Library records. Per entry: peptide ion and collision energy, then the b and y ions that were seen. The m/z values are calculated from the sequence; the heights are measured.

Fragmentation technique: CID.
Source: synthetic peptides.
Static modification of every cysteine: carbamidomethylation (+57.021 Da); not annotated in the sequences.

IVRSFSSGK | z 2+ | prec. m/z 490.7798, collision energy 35
147.113 15 y1
189.603 1 y4++
204.134 27 y2
213.160 16 b2
228.650 3 b4++
291.166 28 y3
302.184 3 b5++
306.653 3 y6++
369.261 43 b3
378.198 30 y4
384.704 10 y7++
389.216 3 b7++
417.727 9 b8++
434.238 24 y8++
456.293 13 b4
525.267 9 y5
603.361 33 b5
612.299 43 y6
690.393 43 b6
768.400 31 y7
777.425 46 b7
834.447 100 b8
867.468 4 y8

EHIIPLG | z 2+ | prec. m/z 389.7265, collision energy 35
189.123 2 y2
286.176 48 y3
295.668 19 b5++
352.211 100 b6++
380.193 32 b3
399.260 4 y4
493.277 53 b4
590.330 33 b5
703.414 13 b6

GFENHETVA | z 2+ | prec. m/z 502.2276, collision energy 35
189.123 5 y2
205.097 2 b2
290.171 1 y3
334.140 1 b3
400.183 1 y7++
408.170 5 b7++
419.214 2 y4
457.704 100 b8++
473.717 1 y8++
585.242 1 b5
670.315 2 y6
714.284 2 b6
799.358 5 y7
815.332 16 b7
914.400 12 b8

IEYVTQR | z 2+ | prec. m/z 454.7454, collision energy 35
175.119 1 y1
243.134 48 b2
303.178 3 y2
333.682 3 y5++
404.225 17 y3
406.197 10 b3
503.294 15 y4
505.266 6 b4
666.357 100 y5
795.400 6 y6

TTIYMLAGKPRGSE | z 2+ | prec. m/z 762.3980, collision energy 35
316.187 3 b3
365.696 2 y7++
401.214 2 y8++
448.215 2 y4
457.756 4 y9++
479.250 7 b4
523.277 5 y10++
538.794 3 b10++
545.268 70 y5
604.808 23 y11++
610.291 7 b5
616.845 10 b11++
645.355 61 b12++
661.350 14 y12++
673.363 27 y6
688.871 10 b13++
711.874 6 y13++
723.375 15 b6
730.384 100 y7
794.412 2 b7
801.421 62 y8
851.433 8 b8
914.505 39 y9
979.528 3 b9
1045.546 23 y10
1208.609 12 y11
1321.693 2 y12

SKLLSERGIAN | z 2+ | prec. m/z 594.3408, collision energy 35
204.098 6 y2
216.134 21 b2
329.218 19 b3
330.177 4 y6++
407.743 6 b7++
436.253 6 b8++
442.302 31 b4
486.777 4 y9++
492.795 38 b9++
528.314 100 b10++
529.334 62 b5
530.305 19 y5
550.825 12 y10++
658.377 6 b6
659.347 19 y6
746.379 77 y7
814.478 10 b7
859.463 79 y8
871.500 6 b8
972.547 73 y9
984.584 29 b9
1055.621 15 b10

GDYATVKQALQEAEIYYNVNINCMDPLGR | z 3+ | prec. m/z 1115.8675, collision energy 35
345.224 1 y3
407.156 2 b4
424.691 2 y7++
442.277 34 y4
481.713 1 y8++
508.204 1 b5
524.277 1 b10++
557.304 14 y5
588.306 2 b11++
595.276 2 y10++
607.272 4 b6
644.810 1 y11++
652.828 2 b12++
688.345 14 y6
735.367 5 b7
752.868 18 b14++
783.364 6 y13++
809.410 16 b15++
848.375 32 y7
863.426 5 b8
864.895 8 y14++
890.941 11 b16++
921.437 4 y15++
934.463 7 b9
962.418 89 y8
972.473 14 b17++
985.959 4 y16++
1021.477 14 y17++
1029.494 22 b18++
1047.547 13 b10
1075.502 33 y9
1079.029 100 b19++
1085.998 11 y18++
1136.050 7 b20++
1150.028 6 y19++
1175.605 13 b11
1189.545 70 y10
1192.592 87 b21++
1206.570 5 y20++
1242.088 5 y21++
1249.614 23 b22++
1288.614 26 y11
1304.648 10 b12
1306.118 7 y22++
1329.629 9 b23++
1370.165 7 y23++
1375.685 8 b13
1395.149 27 b24++
1402.657 30 y12
1452.663 72 b25++
1470.223 1 y25++
1501.189 3 b26++
1504.728 12 b14
1505.742 12 y26++
1557.731 46 b27++
1565.720 14 y13
1586.242 5 b28++
1587.273 9 y27++
1617.812 22 b15
1728.783 7 y14
1780.875 11 b16
1943.938 2 b17
1970.910 1 y16

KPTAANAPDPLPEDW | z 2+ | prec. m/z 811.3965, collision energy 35
320.124 4 y2
469.277 1 b5
546.219 60 y4
583.320 4 b6
651.838 3 b13++
654.357 13 b7
709.352 25 b14++
756.356 23 y6
866.437 30 b9
968.436 13 y8
1039.473 6 y9
1076.573 100 b11
1153.516 2 y10
1224.553 1 y11
1302.669 3 b13
1396.638 2 y13

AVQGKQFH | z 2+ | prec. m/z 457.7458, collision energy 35
156.077 37 y1
171.113 24 b2
242.648 6 b5++
299.171 23 b3
303.145 23 y2
306.677 4 b6++
308.664 3 y5++
356.193 7 b4
372.693 100 y6++
380.211 97 b7++
422.227 29 y7++
431.204 60 y3
484.288 9 b5
559.299 10 y4
612.346 20 b6
616.320 87 y5
744.379 37 y6
759.415 37 b7

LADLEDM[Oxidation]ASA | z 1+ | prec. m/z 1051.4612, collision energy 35
395.159 1 y4
510.186 7 y5
542.282 7 b5
639.229 11 y6
657.309 14 b6
752.313 9 y7
804.344 42 b7
867.340 12 y8
875.382 100 b8
962.414 95 b9

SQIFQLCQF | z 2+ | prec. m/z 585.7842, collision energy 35
166.086 2 y1
216.098 8 b2
294.145 10 y2
329.182 17 b3
454.175 61 y3
476.250 24 b4
567.260 100 y4
604.309 52 b5
695.318 27 y5
717.393 55 b6
842.387 22 y6
877.424 18 b7
1005.482 25 b8

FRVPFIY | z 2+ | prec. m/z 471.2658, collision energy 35
182.081 45 y1
295.165 8 y2
304.177 2 b2
380.729 27 b6++
403.245 5 b3
539.286 5 y4
638.355 2 y5
647.366 17 b5
760.450 100 b6